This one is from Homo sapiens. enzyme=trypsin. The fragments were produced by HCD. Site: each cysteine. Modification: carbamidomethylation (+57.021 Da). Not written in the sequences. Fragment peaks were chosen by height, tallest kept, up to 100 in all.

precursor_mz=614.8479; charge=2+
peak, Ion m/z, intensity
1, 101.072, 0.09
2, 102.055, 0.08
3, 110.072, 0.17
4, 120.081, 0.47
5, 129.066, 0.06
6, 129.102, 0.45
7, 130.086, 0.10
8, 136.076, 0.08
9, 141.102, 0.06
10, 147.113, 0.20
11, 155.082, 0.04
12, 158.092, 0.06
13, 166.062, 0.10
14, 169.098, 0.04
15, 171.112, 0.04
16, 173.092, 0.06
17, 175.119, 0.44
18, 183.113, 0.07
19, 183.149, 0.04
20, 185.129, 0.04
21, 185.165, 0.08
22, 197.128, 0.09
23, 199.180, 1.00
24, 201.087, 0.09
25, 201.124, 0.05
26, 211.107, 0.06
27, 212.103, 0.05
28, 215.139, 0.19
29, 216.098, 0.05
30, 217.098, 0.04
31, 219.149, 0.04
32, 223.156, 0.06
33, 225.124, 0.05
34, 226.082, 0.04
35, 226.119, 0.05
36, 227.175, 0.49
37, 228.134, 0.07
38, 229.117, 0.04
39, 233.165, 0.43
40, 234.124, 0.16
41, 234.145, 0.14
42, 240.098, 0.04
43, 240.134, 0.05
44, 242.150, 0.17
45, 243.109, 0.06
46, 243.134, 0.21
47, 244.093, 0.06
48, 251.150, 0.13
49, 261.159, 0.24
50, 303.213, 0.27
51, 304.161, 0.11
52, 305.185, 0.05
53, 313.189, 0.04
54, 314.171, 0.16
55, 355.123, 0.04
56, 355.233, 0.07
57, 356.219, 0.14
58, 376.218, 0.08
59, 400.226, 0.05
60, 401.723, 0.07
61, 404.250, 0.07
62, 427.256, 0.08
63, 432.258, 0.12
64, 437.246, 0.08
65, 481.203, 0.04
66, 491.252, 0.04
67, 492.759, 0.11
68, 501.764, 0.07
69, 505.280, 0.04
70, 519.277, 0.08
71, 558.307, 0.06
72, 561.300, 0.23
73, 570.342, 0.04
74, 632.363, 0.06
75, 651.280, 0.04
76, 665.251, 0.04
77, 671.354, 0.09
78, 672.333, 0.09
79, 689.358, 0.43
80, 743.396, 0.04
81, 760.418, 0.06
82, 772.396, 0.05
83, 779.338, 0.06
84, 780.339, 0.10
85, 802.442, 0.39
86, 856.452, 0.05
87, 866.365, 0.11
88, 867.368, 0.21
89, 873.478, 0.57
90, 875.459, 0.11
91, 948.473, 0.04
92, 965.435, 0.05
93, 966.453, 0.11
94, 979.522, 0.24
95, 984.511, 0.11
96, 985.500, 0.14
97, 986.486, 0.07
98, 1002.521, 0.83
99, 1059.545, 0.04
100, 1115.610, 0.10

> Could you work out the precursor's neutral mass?
The m/z less the proton mass (1.00728), all multiplied by 2, is 1227.681 Da.

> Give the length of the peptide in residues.
The peptide is 10 residues long.

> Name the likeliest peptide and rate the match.
LLEALQEEKR
How sure: 99%

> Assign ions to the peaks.
  175.119 y1
  303.213 y2
  432.258 y3
  561.300 y4
  689.358 y5
  802.442 y6
  401.723 y6++
  873.478 y7
  437.246 y7++
  1002.521 y8
  501.764 y8++
  1115.610 y9
  558.307 y9++
  227.175 b2
  356.219 b3
  427.256 b4
  158.092 y1-NH3
  671.354 y5-H2O
  672.333 y5-NH3
  856.452 y7-NH3
  984.511 y8-H2O
  985.500 y8-NH3
  492.759 y8-H2O++
  519.277 b9-NH3++
  199.180 a2
  173.092 int EA-CO
  185.129 int AL
  201.087 int EA
  215.139 int LE-CO
  225.124 int LE-H2O
  242.150 int LQ
  243.134 int LE
  313.189 int ALQ
  314.171 int LEA
  101.072 Imm-Q
  102.055 Imm-E

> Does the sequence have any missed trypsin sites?
Yes, 1: after K9.

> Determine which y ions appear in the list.
y1, y2, y3, y4, y5, y6, y7, y8 and y9.

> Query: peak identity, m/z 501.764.
The signal at m/z 501.764 is annotated y8++: the last 8 residues (EALQEEKR), charge 2+.